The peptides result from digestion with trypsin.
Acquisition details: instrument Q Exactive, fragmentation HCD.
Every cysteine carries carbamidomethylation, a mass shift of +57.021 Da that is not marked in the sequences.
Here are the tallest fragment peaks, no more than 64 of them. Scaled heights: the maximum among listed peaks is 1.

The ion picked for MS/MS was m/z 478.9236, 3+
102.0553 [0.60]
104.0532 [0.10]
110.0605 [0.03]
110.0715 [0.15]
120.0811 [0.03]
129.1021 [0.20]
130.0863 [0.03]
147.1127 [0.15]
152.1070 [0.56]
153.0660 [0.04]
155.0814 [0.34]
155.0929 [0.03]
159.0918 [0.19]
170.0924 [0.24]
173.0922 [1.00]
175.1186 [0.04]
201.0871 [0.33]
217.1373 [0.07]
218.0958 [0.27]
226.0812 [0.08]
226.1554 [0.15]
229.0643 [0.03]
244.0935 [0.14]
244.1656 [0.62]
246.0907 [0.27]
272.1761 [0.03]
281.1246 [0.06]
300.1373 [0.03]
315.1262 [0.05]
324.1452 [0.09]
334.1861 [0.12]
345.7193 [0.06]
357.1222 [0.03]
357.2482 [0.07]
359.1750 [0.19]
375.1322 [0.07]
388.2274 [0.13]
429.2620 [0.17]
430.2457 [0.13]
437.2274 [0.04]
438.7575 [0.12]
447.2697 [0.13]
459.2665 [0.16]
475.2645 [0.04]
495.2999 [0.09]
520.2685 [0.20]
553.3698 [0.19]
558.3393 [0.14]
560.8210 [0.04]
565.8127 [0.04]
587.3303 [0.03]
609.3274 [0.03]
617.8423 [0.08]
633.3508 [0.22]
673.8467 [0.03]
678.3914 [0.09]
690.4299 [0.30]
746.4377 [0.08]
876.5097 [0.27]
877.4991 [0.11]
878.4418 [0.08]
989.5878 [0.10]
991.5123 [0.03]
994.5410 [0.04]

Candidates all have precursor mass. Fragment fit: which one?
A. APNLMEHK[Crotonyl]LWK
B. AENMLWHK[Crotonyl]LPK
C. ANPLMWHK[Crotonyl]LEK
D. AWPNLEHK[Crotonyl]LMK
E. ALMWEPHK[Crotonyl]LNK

B
Matching b and y ions: 2 for A, 14 for B, 2 for C, 1 for D and 1 for E.

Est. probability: 0.99
Peak labels:
102.0553 → Imm-E
104.0532 → Imm-M
110.0715 → Imm-H
129.1021 → y1-H2O
130.0863 → y1-NH3
147.1127 → y1
159.0918 → Imm-W
173.0922 → a2
201.0871 → b2
218.0958 → int. NM-CO
226.0812 → int. EN-H2O
226.1554 → y2-H2O
244.0935 → int. EN
244.1656 → y2
246.0907 → int. NM
315.1262 → b3
324.1452 → int. WH
334.1861 → int. HK[Crotonyl]
345.7193 → y5 2+
357.1222 → int. ENM-H2O
357.2482 → y3
359.1750 → int. NML
375.1322 → int. ENM
430.2457 → y6-NH3 2+
437.2274 → int. LWH
438.7575 → y6 2+
447.2697 → int. HK[Crotonyl]L
495.2999 → y7 2+
520.2685 → int. WHK[Crotonyl]
553.3698 → y4
560.8210 → y8 2+
609.3274 → y9-NH3 2+
617.8423 → y9 2+
633.3508 → int. LWHK[Crotonyl]
673.8467 → y10-NH3 2+
690.4299 → y5
876.5097 → y6
989.5878 → y7